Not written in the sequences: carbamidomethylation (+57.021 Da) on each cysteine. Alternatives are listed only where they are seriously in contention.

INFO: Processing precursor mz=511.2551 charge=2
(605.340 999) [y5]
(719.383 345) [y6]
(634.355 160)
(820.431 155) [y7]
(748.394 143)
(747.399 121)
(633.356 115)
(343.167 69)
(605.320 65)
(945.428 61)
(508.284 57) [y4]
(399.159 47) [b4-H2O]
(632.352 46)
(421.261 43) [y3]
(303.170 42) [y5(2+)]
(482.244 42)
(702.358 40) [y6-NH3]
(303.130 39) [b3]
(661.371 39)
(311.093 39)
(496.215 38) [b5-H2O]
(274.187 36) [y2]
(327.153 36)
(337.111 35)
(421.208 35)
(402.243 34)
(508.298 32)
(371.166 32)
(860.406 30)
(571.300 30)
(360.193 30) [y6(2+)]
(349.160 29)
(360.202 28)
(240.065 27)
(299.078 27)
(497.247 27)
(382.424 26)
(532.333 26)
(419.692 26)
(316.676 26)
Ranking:
#1 SNTNPSFVR, 99%
PTMs: none; Molecular formula: C43H68N14O15; Precursor error: -3.1 ppm; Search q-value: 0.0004; Organism: Homo sapiens; Measured neutral mass: 1020.496 Da; Specificity: one end was not made by the enzyme; Order not shown by the fragments: S1-N2, V8-R9

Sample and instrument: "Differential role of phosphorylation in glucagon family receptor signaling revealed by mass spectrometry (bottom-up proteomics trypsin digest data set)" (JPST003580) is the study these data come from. The specimen is from Homo sapiens. Cleaved with trypsin.